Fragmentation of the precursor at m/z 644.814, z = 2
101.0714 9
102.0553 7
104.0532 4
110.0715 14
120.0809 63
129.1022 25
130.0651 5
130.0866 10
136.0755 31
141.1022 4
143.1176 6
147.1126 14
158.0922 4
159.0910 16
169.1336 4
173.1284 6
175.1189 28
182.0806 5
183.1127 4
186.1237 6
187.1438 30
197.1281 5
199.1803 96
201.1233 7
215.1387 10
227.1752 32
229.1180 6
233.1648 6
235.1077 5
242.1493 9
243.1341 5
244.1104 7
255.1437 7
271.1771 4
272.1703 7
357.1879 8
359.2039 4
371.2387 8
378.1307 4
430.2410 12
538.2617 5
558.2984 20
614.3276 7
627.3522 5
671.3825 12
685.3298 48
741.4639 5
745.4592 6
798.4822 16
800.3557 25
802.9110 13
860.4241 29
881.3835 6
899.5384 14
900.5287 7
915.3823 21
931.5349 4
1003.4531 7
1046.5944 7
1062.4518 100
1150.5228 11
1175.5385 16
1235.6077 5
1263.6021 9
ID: IIFDDFREAY
Posterior probability: 99%
Formula: C61H85N13O18 | Calculated monoisotopic mass: 1287.6136 Da | Matched intensity: 50% | Source protein: Dolichyl-diphosphooligosaccharide--protein glycosyltransferase subunit STT3A (Stt3a, P46978) | Location: 500-509 | Protein's organism: Mus musculus | Precursor neutral mass: 1287.613 Da | Peptide ends: one end was not made by the enzyme | Order taken from the database: R7-A9
Ion assignments: 102.0553 E immonium, 120.0809 F immonium, 136.0755 Y immonium, 182.0806 y(1), 199.1803 a(2), 227.1752 b(2), 235.1077 y(2)-H2O, 357.1879 int(REA), 378.1307 int(FDD), 538.2617 y(4), 685.3298 y(5), 800.3557 y(6), 915.3823 y(7), 1062.4518 y(8), 1175.5385 y(9)

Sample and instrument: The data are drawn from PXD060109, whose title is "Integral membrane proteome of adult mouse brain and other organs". The sample was obtained from Mus musculus. Experimental condition: genotype: wild type; material: spleen; extract: integral membrane fraction (carbonate-extracted); time: adult. The protein sample was treated with trypsin for digestion.